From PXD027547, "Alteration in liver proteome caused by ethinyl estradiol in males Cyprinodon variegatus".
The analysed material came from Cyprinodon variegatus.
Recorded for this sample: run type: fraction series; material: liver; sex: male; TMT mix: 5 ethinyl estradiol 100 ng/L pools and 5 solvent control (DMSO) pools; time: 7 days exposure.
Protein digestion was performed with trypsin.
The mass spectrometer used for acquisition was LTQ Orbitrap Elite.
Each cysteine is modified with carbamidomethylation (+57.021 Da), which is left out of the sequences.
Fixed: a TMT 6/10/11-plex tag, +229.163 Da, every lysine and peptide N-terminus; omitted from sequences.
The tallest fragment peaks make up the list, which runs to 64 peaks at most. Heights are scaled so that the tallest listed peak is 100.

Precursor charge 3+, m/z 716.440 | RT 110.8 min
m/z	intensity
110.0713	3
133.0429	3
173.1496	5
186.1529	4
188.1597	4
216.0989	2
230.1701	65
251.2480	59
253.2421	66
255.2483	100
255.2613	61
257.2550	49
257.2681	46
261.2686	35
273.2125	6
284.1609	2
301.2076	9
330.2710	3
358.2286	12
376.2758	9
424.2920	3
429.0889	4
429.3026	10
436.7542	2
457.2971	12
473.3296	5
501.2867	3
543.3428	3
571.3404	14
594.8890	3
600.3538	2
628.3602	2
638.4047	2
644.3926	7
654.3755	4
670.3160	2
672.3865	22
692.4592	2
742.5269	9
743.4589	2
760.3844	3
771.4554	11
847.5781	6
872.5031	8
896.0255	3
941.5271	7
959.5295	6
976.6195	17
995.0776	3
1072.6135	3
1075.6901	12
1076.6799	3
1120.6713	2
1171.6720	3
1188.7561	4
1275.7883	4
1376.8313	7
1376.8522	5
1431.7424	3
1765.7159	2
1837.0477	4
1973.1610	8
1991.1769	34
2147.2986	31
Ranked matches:
* AGVNTVTSLVENKK (very high)
Mods: only the fixed ones; Theoretical neutral mass: 2146.2930 Da; Intensity explained: 34%; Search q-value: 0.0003; Protein match: 60S ribosomal protein L7a (A0A3Q2E8Q3); Protein positions: 146-159; Order not shown by the fragments: N12-K13
Assigned peaks:
tag ion 230.1701
prec 2147.2986
b5 672.3865
y4 976.6195
b4 571.3404
y5 1075.6901
b3 457.2971
b2 358.2286
b6 771.4554
a3 429.3026
b1 301.2076
y1 376.2758
b7 872.5031
a5 644.3926
b8-18 941.5271
y3 847.5781
b8 959.5295
a1 273.2125
y8 1376.8522
b5-18 654.3755
a4 543.3428
y3^2 424.2920
y6^2 594.8890
b9 1072.6135
a6 743.4589
y7^2 638.4047